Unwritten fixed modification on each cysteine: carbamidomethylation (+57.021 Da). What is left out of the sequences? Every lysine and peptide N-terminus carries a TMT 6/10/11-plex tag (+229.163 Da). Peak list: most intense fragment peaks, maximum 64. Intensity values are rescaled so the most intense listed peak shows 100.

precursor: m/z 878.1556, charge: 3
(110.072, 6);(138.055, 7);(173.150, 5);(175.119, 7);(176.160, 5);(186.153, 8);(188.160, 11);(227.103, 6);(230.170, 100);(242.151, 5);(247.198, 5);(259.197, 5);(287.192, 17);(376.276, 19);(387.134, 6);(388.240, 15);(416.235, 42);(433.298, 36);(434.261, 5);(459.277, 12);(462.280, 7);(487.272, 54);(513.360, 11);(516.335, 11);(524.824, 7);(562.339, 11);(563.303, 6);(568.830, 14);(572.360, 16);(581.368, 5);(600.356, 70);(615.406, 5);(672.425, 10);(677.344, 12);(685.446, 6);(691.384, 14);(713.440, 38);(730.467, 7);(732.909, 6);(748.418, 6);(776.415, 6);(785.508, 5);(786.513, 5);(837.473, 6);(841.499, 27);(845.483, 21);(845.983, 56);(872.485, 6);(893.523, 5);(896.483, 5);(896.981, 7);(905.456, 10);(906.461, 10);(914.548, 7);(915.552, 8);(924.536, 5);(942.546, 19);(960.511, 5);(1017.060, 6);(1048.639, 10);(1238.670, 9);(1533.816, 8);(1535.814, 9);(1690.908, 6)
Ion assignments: y1 376.276 | y2 433.298 | y3 562.339 | y4 691.384 | y5 1048.639 | y5(2+) 524.824 | y6(2+) 581.368 | y8(2+) 732.909 | y10 1690.908 | y11(2+) 896.483 | y12(2+) 960.511 | y13(2+) 1017.060 | b1 287.192 | b2 416.235 | b3 487.272 | b4 600.356 | b5 713.440 | b6 841.499 | b7 942.546 | y6-18(2+) 572.360 | b7-18 924.536 | a1 259.197 | a2 388.240 | a3 459.277 | a5 685.446 | a7 914.548 | p-17(3+) 872.485 | internal PE 227.103 | internal LQ 242.151 | internal PEC 387.134 | tag ion 230.170 | y11(2+) M+1 896.981 | a7 M+1 915.552
Matches:
1. GEALLQTPECE(+14.02)IKEEGK [more likely than not, 80%]
2. GEALLQTPE(+14.02)CEIKEEGK [less likely, 10%]
Protein: Titin (Ttn, A2ASS6) | Neutral mass: 2631.445 Da

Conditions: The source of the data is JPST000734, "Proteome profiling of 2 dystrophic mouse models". The specimen is from Mus musculus. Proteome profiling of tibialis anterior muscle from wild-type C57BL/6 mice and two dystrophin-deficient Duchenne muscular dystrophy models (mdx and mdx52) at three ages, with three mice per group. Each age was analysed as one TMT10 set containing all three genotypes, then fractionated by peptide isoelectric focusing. Sample details: strain: C57BL/6 background; material: tibialis anterior muscle; health: mixed: healthy and Duchenne muscular dystrophy models; time: 80 weeks of age; multiplexed genotypes: wild type, mdx, mdx52 (3 mice each); fraction: IEF fraction 49. The digestion used trypsin. Instrument: Q Exactive, HCD.